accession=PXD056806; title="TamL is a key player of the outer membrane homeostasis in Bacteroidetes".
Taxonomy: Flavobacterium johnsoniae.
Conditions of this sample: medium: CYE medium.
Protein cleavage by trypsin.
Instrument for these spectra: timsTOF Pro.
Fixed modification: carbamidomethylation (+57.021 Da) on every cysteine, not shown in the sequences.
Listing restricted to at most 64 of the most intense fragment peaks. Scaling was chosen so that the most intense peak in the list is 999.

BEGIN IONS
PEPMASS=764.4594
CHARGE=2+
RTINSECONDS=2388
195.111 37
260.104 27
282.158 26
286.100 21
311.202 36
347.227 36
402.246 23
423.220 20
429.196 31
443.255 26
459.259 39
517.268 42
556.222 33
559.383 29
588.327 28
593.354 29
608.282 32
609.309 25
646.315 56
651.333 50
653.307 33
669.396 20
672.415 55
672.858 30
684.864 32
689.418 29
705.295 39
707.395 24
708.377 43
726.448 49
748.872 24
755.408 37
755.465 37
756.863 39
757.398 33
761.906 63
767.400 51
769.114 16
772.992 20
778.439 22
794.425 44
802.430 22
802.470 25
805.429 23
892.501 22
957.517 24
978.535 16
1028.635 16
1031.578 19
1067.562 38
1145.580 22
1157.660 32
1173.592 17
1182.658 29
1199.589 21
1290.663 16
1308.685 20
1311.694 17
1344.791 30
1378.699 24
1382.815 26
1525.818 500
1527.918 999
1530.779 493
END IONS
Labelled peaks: 347.227 y3, 559.383 y5, 802.470 y7, 1028.635 y9, 1157.660 y10, 726.448 b7, 755.465 precursor-H2O^2+, 1527.918 precursor
Ranked matches:
#1 GKKGEILNEVIVTK, fairly high
Calculated monoisotopic mass: 1526.9032 Da
Mass error: +0.7 ppm
Bond coverage: 5 of 13
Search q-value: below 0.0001
From protein: Iron complex outermembrane recepter protein (SAMN05444388_10520, A0A1M5NI94)
Taxon: Flavobacterium johnsoniae
Measured neutral mass: 1526.904 Da
Residues the ladder does not order: G1-G4, N8-E9, V10-I11, V12-K14